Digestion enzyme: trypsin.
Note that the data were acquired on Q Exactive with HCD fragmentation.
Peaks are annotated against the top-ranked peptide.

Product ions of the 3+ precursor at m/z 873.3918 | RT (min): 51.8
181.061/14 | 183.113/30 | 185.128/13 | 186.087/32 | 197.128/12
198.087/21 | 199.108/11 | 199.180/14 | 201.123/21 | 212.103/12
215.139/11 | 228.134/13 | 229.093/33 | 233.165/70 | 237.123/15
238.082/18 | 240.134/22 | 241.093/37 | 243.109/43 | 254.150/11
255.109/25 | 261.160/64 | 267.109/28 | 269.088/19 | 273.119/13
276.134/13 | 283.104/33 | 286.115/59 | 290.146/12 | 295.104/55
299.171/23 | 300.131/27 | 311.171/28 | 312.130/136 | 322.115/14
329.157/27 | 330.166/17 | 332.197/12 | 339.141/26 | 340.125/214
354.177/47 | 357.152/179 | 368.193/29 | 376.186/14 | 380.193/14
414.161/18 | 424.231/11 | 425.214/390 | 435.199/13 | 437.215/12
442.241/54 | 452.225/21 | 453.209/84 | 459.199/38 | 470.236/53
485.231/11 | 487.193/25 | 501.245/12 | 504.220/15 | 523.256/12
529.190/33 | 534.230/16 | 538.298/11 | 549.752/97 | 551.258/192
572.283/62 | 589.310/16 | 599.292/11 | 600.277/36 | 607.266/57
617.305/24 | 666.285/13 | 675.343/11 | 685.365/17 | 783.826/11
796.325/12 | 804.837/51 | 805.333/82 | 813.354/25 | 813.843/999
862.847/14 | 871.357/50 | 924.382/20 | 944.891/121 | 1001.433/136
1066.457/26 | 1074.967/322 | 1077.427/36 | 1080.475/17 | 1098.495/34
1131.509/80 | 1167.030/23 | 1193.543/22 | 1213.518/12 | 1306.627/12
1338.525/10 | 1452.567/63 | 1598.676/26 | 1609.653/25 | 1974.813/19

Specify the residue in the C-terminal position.
Arginine, R.

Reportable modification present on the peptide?
No modification to report.

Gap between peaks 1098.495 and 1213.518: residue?
For a gap of 115.023, the match is aspartate (D), with residue mass 115.027.

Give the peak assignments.
y13(2+) 813.843 | y17(2+) 1074.967 | b5-NH3 340.125 | y4 551.258 | b5 357.152 | y16(2+) 1001.433 | y15(2+) 944.891 | y8(2+) 549.752 | b6-NH3 453.209 | y13-NH3(2+) 805.333 | y18(2+) 1131.509 | int(IF-CO) 233.165 | int(IF) 261.160 | b4 286.115 | y9(2+) 607.266 | a6 442.241 | b6 470.236 | y13-H2O(2+) 804.837 | y14(2+) 871.357 | int(GNA) 243.109 | b7-NH3 600.277 | y8 1098.495 | int(GGN) 229.093 | int(PSNDD) 529.190 | int(NA) 186.087 | a5 329.157 | int(GGNA) 300.131 | b5-H2O 339.141 | y17-NH3(2+) 1066.457 | y13-NH3 1609.653 | y6 813.354 | b7 617.305 | y19(2+) 1167.030 | int(NAI) 299.171 | b6-H2O 452.225 | b4-NH3 269.088 | int(DPSN) 414.161 | y4-NH3 534.230 | a7 589.310 | int(LFD) 376.186 | y14-NH3(2+) 862.847 | y5 666.285 | int(AI) 185.128 | y2-NH3 273.119 | y4(2+) 276.134 | int(AIF) 332.197 | y3 437.215 | y6-NH3 796.325 | int(FLFD) 523.256 | y2 290.146 | y9 1213.518 | y7(2+) 485.231 | b7-H2O 599.292

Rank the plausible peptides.
#1 GGGNAIFLFDPSNDDERFDNFDR | almost certain, 99%